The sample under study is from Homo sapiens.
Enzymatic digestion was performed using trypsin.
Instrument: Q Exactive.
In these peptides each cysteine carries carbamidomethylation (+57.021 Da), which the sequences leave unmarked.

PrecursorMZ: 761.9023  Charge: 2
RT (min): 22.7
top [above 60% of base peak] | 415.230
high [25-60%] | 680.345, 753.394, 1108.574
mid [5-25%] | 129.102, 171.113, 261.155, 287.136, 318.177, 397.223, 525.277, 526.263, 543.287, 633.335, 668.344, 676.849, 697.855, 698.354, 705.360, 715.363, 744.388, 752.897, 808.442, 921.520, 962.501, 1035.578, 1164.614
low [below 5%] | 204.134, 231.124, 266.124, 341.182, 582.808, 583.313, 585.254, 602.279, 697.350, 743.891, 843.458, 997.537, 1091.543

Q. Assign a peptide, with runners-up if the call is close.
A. IGSTENLKHQPGGGK (0.99)

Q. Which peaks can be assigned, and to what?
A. 129.102 (y1-H2O); 171.113 (b2); 204.134 (y2); 261.155 (y3); 266.124 (internal HQ); 318.177 (y4); 341.182 (b4-H2O); 415.230 (y5); 526.263 (y6-NH3); 543.287 (y6); 582.808 (y11^2); 583.313 (y11^2 M+1); 585.254 (b6-NH3); 602.279 (b6); 633.335 (y12^2); 676.849 (y13^2); 680.345 (y7); 697.350 (b7-H2O); 705.360 (y14^2); 715.363 (b7); 752.897 (parent-H2O^2); 753.394 (parent-NH3^2); 808.442 (y8); 843.458 (b8); 921.520 (y9); 962.501 (b9-H2O); 1035.578 (y10); 1091.543 (b10-NH3); 1108.574 (b10); 1164.614 (y11)

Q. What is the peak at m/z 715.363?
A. At m/z 715.363 the ion is b7, which denotes the first 7 residues (IGSTENL), charge 1+.

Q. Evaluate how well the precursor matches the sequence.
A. From the calculated m/z, 761.9023, an error of +0.1 ppm follows.

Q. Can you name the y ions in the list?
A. y2, y3, y4, y5, y6, y7, y8, y9, y10, y11, y12, y13 and y14.